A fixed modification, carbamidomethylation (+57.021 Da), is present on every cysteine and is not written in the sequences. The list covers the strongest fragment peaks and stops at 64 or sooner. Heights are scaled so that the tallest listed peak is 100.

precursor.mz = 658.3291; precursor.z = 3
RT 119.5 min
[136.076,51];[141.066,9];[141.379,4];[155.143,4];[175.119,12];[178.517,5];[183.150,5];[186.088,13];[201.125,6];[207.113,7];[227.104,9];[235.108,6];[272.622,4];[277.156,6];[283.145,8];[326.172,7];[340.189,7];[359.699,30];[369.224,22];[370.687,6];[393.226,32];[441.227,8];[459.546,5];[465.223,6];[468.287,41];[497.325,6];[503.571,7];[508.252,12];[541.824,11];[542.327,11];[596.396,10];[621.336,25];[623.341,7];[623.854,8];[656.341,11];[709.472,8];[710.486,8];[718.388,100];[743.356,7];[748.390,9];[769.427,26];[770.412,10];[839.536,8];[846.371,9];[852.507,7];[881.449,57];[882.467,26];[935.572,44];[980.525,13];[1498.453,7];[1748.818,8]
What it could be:
* GGAAGATSLCFVYPLDFAR - 0.99
Modifications: only the fixed ones; Calculated monoisotopic mass: 1971.9513 Da; Error: +7.2 ppm; Cleavages seen: 9 of 18; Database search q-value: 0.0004; Residues the ladder does not order: G1-A3, A4-C10, F17-A18
Identified fragments: 136.076 = imm(Y) | 175.119 = y1 | 186.088 = b3 | 201.125 = internal SL | 326.172 = internal PLD | 359.699 = y6^2+ | 393.226 = y3 | 441.227 = y7^2+ | 508.252 = y4 | 621.336 = y5 | 718.388 = y6 | 846.371 = b10 | 881.449 = y7 | 980.525 = y8

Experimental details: Species: Mus musculus. Lysis in 100 mM sodium carbonate; 20,000 g pellet as membrane fraction solubilised in RIPA; FASP digestion with trypsin/LysC; nano-LC C18 EASY-Spray column on Q Exactive, label-free (LFQ). Sample conditions: strain: A20; tumor type: B cell lymphoma; extract: membrane-enriched fraction. Proteins were digested with trypsin. The fragmentation method was HCD, and the measurements were made on Q Exactive.